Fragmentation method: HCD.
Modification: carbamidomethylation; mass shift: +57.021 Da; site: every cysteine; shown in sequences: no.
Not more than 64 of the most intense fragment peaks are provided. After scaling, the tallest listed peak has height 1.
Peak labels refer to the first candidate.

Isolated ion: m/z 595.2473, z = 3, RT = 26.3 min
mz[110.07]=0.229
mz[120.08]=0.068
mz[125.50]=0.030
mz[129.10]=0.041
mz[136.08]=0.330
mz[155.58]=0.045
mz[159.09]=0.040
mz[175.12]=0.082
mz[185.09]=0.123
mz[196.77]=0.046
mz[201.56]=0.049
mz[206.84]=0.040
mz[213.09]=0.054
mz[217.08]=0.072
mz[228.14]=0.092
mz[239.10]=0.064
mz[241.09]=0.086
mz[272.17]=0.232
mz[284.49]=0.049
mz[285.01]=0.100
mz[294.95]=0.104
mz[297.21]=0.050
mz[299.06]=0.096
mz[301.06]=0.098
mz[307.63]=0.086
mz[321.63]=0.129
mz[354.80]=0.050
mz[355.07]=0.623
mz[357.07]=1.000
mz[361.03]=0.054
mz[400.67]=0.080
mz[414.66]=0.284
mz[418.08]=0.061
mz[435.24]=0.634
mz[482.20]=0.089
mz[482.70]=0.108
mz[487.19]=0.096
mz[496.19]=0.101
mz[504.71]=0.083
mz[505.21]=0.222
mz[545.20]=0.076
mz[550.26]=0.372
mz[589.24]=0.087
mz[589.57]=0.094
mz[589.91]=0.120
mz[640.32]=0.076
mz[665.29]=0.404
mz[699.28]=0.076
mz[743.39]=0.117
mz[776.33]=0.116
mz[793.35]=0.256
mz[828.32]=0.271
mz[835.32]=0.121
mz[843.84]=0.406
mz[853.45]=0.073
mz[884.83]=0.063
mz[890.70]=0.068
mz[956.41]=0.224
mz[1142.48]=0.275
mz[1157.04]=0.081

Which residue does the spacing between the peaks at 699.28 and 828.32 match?
With a residue mass of 129.04, glutamate (E) matches the gap of 129.04.

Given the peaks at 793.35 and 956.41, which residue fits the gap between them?
The observed gap, 163.06, agrees with the residue mass of tyrosine (Y), 163.06.

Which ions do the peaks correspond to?
175.12 y1+ +R; 272.17 y2+ +P; 435.24 y3+ +Y; 550.26 y4+ +D; 665.29 y5+ +D; 793.35 y6+ +Q; 956.41 y7+ +Y; 1142.48 y9+ +GE; 843.84 y13++; 213.09 b2+ +PD; 321.63 b5++ +EYH; 699.28 b6+ +G; 828.32 b7+ +E; 414.66 b7++; 496.19 b8++ +Y; 776.33 y6-NH3+; 835.32 y13-NH3++; 487.19 b4-H2O+; 185.09 a2+; 589.24 p-H2O+++; 589.57 p-NH3+++; 545.20 DEYH internal; 110.07 H immonium; 136.08 Y immonium; 589.91 p-NH3+++ isotope

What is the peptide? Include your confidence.
PDEYHGEYQDDYPR (99%)

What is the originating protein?
Calponin-3 (CNN3, Q15417), residues 305 to 318.